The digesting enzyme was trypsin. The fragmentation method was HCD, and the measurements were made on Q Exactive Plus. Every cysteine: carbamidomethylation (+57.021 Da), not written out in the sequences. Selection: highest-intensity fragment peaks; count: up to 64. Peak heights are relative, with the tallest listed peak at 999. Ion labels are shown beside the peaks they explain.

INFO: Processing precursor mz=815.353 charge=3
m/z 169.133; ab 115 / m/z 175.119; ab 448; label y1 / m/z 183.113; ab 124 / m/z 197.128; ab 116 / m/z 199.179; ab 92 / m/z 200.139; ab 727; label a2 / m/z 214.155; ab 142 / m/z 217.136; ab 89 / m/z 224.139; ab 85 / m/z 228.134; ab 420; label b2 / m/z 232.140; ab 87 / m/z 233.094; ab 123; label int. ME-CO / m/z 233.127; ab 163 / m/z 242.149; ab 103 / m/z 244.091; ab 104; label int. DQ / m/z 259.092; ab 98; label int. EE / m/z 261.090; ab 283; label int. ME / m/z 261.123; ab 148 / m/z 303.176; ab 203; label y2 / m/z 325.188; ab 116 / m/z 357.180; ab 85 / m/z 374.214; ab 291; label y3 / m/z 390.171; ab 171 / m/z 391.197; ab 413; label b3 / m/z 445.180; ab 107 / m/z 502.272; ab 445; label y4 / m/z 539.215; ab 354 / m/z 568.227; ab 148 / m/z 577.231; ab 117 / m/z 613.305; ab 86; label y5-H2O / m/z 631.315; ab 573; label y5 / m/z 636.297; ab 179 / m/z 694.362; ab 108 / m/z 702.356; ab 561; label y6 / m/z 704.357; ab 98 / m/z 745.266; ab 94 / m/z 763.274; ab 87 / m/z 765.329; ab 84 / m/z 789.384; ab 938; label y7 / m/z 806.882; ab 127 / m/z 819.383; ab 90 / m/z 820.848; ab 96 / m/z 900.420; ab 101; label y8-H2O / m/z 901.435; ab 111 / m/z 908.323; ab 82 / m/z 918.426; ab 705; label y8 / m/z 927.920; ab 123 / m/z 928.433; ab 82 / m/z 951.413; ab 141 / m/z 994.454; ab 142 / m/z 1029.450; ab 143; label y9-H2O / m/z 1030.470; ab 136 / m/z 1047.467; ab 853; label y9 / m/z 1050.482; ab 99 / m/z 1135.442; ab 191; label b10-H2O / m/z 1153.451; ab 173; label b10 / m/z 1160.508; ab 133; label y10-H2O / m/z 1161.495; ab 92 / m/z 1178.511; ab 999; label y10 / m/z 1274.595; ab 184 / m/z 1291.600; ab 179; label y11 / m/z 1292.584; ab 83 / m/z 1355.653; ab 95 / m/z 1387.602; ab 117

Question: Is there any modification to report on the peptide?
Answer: None.

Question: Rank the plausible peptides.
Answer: NLYSCGDQNTLMEESAEQAQR (almost certain)

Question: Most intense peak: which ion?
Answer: mz=1178.511; ion=y10; description=the last 10 residues (MEESAEQAQR), charge 1+

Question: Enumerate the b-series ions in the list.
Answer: b2, b3 and b10.